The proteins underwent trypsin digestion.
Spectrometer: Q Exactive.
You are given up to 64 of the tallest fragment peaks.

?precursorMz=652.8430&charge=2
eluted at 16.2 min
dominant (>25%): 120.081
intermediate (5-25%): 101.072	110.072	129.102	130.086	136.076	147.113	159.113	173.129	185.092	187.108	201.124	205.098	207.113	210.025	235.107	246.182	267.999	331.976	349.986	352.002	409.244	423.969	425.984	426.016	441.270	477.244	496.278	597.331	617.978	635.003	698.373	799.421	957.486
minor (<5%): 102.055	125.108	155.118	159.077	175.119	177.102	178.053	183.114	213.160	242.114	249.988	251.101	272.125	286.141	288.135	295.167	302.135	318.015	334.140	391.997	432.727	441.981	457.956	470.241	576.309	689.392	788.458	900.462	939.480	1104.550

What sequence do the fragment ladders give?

Precursor m/z = 652.8430, charge = 2+, neutral mass = 1303.671 Da.

y-ion series, C-terminus onward, starting at 19.018 (water plus a proton):
y1 147.113: +128.095 = K
y2 246.182: +99.069 = V
y3 409.244: +163.062 = Y
y4 496.278: +87.034 = S
y5 597.331: +101.053 = T
y6 698.373: +101.042 = T
y7 799.421: +101.048 = T
y8 900.462: +101.041 = T
y9 957.486: +57.024 = G
y10 1104.550: +147.064 = F
Last y -> MH+ (whole peptide): 200.13 = a gap, perhaps L/I + S, or T + V

Putting the steps together: {200.13}FGTTTTSYVK. This is not a full sequence.

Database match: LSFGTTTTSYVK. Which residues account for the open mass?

200.13 Da is LS, whose residues add up to 200.116.
Total: 1303.666 Da calculated, 1303.671 Da from the precursor.

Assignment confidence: 99%
Ions assigned: imm(F) at 120.081; y1-18 at 129.102; y1-17 at 130.086; imm(Y) at 136.076; y1 at 147.113; int(GT) at 159.077; a2 at 173.129; int(FG-28) at 177.102; b2-18 at 183.114; b2 at 201.124; int(FG) at 205.098; int(SF-28) at 207.113; int(SF) at 235.107; y2 at 246.182; int(SY) at 251.101; y3 at 409.244; y9-18^2 at 470.241; y4 at 496.278; y5 at 597.331; y6 at 698.373; y7 at 799.421; y8 at 900.462; y9-18 at 939.480; y9 at 957.486; y10 at 1104.550